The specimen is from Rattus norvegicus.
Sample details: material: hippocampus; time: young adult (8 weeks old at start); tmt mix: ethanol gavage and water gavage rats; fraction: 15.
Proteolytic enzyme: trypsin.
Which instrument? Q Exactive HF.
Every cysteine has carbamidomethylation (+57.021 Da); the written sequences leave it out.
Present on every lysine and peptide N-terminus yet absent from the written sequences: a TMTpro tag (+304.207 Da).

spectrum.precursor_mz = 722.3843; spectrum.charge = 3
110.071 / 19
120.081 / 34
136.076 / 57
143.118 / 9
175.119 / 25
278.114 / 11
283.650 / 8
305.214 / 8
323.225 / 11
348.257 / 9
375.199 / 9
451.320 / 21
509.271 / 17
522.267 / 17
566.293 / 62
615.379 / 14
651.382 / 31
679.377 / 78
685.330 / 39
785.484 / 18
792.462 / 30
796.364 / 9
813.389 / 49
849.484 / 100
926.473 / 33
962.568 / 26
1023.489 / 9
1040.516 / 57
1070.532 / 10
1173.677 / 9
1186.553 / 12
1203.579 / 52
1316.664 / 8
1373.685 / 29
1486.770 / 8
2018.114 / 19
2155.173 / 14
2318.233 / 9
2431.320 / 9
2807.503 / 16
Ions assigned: 175.119 y1 +R, 375.199 y3 +AE, 522.267 y4 +F, 685.330 y5 +Y, 813.389 y6 +Q, 926.473 y7 +L, 1040.516 y8 +N, 1203.579 y9 +Y, 1316.664 y10 +L, 1373.685 y11 +G, 1486.770 y12 +L, 509.271 b2 +GM[+15.9949], 566.293 b3 +G, 679.377 b4 +L, 792.462 b5 +L, 849.484 b6 +G, 962.568 b7 +L, 796.364 y6-17, 1023.489 y8-17, 1186.553 y9-17, 615.379 b4-64, 785.484 b6-64, 651.382 a4, 278.114 internal-YN, 120.081 imm(F), 136.076 imm(Y), 305.214 whole tag
Candidates, best first:
  GM[+15.9949]GLLGLYNLQYFAER - 0.99
Mods: oxidation on M2
Molecular formula: C93[13C]7H154N22[15N]2O27S
Bonds covered: 13 of 15
From protein: ELMO domain containing 1 (Elmod1, A0A8I6GJG9)
Residues: 221-236
Organism: Rattus norvegicus
Stretches of unproven order: G1-M2, A14-E15